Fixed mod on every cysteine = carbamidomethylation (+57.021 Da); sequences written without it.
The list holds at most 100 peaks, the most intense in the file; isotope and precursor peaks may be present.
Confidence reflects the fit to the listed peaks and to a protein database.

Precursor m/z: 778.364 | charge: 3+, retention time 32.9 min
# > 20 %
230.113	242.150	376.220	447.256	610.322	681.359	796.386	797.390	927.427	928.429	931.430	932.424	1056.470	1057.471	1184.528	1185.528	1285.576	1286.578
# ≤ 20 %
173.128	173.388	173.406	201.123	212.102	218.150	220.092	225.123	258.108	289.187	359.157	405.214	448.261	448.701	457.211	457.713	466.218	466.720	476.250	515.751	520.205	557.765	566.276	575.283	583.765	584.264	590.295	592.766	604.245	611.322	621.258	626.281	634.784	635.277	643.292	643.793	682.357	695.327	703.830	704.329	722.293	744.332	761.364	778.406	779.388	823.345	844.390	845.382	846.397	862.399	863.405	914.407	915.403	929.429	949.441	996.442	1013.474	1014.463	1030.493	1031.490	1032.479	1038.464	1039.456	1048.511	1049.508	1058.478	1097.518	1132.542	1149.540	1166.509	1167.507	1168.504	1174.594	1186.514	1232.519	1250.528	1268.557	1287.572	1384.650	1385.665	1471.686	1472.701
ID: LQYANGNTSVTQEMDAYASAAK (99%)
Modified residues: none; Theoretical neutral mass: 2332.0641 Da; Intensity explained: 78%; Backbone bonds with an ion: 18 of 21; Cleavage: one end was not made by the enzyme
Annotation: y2-NH3+ (201.123), TQ-H2O internal (212.102), y2+ (218.150), b2-NH3+ (225.123), TQ internal (230.113), b2+ (242.150), QE internal (258.108), y3+ (289.187), TQE internal (359.157), y4+ (376.220), b3+ (405.214), y5+ (447.256), y5+ iso1 (448.261), b4+ (476.250), y11-H2O++ (583.765), y11-H2O++ iso1 (584.264), b5+ (590.295), y11++ (592.766), y6+ (610.322), y6+ iso1 (611.322), y12-NH3++ (634.784), y12++ (643.292), y12++ iso1 (643.793), y7+ (681.359), y7+ iso1 (682.357), b7-NH3+ (744.332), b7+ (761.364), y8+ (796.386), y8+ iso1 (797.390), b8-H2O+ (844.390), b8-NH3+ (845.382), b8+ (862.399), b8+ iso1 (863.405), y9+ (927.427), y9+ iso1 (928.429), y9+ iso2 (929.429), b9-H2O+ (931.430), b9+ (949.441), b10-H2O+ (1030.493), b10-NH3+ (1031.490), y10-H2O+ (1038.464), b10+ (1048.511), b10+ iso1 (1049.508), y10+ (1056.470), y10+ iso1 (1057.471), y10+ iso2 (1058.478), b11-NH3+ (1132.542), b11+ (1149.540), y11-H2O+ (1166.509), y11-NH3+ (1167.507), y11-NH3+ iso1 (1168.504), y11+ (1184.528), y11+ iso1 (1185.528), y12-NH3+ (1268.557), y12+ (1285.576), y12+ iso1 (1286.578), y12+ iso2 (1287.572), y13+ (1384.650), y13+ iso1 (1385.665), y14+ (1471.686), y14+ iso1 (1472.701)

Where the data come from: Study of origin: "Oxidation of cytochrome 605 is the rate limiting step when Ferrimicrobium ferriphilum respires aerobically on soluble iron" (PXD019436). Derived from Ferrimicrobium acidiphilum DSM 19497. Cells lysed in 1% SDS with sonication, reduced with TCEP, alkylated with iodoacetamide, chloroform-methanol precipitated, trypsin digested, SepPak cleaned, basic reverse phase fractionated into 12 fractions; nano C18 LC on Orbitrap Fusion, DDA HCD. The sample: run type: fraction series; strain: DSM 19497; material: cells; fraction: basic reverse phase fraction 08. Protein cleavage by trypsin. Measured on Orbitrap Fusion (HCD).